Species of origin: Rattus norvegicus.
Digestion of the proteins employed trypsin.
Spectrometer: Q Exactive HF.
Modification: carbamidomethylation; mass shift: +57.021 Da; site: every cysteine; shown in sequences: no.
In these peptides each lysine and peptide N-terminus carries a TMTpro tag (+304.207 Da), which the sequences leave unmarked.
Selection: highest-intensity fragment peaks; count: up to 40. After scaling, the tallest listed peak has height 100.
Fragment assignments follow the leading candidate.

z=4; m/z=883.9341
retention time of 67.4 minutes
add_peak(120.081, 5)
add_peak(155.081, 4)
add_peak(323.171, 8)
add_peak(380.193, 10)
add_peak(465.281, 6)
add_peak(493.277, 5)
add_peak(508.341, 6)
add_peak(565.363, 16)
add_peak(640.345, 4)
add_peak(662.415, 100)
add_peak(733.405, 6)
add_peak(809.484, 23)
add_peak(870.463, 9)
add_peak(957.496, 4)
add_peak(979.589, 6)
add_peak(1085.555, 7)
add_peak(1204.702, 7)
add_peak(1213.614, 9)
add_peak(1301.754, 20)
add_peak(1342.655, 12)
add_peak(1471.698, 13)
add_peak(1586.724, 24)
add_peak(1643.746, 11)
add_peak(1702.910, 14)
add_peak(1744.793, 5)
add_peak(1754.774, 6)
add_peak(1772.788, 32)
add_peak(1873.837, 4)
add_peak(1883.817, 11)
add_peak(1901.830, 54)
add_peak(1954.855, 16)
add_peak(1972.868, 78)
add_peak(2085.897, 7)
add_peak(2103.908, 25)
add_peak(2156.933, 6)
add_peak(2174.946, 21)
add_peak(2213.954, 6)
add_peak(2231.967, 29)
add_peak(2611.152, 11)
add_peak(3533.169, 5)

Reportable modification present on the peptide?
Negative.

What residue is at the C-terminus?
K, lysine.

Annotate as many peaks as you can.
508.34 y2
565.36 y3
662.42 y4
809.48 y5
979.59 y7
1204.70 y9
1301.75 y10
733.41 b4
870.46 b5
957.50 b6
1085.56 b7
1213.61 b8
1342.66 b9
1471.70 b10
1586.72 b11
1643.75 b12
1772.79 b13
1901.83 b14
1972.87 b15
2103.91 b16
2174.95 b17
2231.97 b18
2611.15 b22
1754.77 b13-H2O
1883.82 b14-H2O
1954.86 b15-H2O
2085.90 b16-H2O
2156.93 b17-H2O
2213.95 b18-H2O
1744.79 a13
1873.84 a14
155.08 internal GP
323.17 internal PPQ
380.19 internal LEH
493.28 internal PPQGL
640.35 internal PPQGLF
120.08 imm. F

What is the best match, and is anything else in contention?
GELEHSQQEEDGEEAMAGPPQGLFPGGK - very high, 99%

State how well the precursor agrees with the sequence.
Theoretical m/z = 883.9341, thus error = 0.0 ppm.